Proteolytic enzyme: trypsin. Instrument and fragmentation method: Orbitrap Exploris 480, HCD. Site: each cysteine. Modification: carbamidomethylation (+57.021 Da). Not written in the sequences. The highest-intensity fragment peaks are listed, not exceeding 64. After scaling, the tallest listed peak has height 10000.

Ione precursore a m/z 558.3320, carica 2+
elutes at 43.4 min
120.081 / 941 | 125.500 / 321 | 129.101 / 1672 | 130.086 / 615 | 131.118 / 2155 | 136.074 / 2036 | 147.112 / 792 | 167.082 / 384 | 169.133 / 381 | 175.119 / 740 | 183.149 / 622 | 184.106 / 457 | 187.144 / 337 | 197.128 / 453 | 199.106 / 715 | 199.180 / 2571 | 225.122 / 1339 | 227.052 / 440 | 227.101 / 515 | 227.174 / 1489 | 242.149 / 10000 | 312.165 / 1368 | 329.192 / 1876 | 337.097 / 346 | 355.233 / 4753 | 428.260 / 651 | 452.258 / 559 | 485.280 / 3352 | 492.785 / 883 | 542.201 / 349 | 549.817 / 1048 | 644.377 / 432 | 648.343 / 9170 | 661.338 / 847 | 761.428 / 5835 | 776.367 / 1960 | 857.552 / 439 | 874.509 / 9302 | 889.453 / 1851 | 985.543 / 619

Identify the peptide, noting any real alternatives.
{"IQLIYGVPGR": 0.99}

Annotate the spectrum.
136.074: Y immonium, 169.133: int VP-CO, 175.119: y1, 197.128: int VP, 199.180: int LI-CO, 225.122: b2-NH3, 227.174: int LI, 242.149: b2, 312.165: y3-NH3, 329.192: y3, 355.233: b3, 428.260: y4, 485.280: y5, 549.817: precursor-NH3^2, 648.343: y6, 761.428: y7, 874.509: y8, 985.543: y9-NH3

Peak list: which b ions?
b2 and b3.